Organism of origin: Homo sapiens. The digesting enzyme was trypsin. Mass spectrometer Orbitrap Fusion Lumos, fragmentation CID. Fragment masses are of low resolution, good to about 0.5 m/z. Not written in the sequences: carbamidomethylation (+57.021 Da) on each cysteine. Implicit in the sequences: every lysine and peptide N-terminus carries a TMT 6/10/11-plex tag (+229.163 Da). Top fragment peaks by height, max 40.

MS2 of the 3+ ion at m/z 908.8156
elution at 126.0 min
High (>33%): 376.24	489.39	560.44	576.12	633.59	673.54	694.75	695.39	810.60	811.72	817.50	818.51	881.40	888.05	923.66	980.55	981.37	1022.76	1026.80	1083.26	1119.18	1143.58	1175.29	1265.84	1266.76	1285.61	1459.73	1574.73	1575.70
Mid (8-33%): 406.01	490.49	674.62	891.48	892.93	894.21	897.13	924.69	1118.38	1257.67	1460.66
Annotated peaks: {"y3": 560.44, "y9^2+": 576.12, "b7": 980.55, "b18^2+": 1083.26, "y6": 923.66, "y5": 810.60, "y4": 673.54, "b17^2+": 1026.80, "b6": 817.50, "b12": 1574.73, "y10^2+": 633.59, "b20^2+": 1175.29, "b10^2+": 694.75, "y10": 1265.84, "y2": 489.39, "b11": 1459.73, "y1": 376.24, "b8": 1143.58, "y10 13C": 1266.76, "b12 13C": 1575.70, "y5 13C": 811.72, "b7 13C": 981.37, "b6 13C": 818.51, "y7": 1022.76, "b11 13C": 1460.66, "y5^2+": 406.01, "b9": 1257.67, "y4 13C": 674.62, "b19^2+": 1118.38, "y6 13C": 924.69}
Possible sequences:
1. DSNSLAYYNMAN(deam)GAVIHLALK (95%)
PTMs: deamidation on N12
Mass error: -4.0 ppm
Share of listed intensity explained: 82%
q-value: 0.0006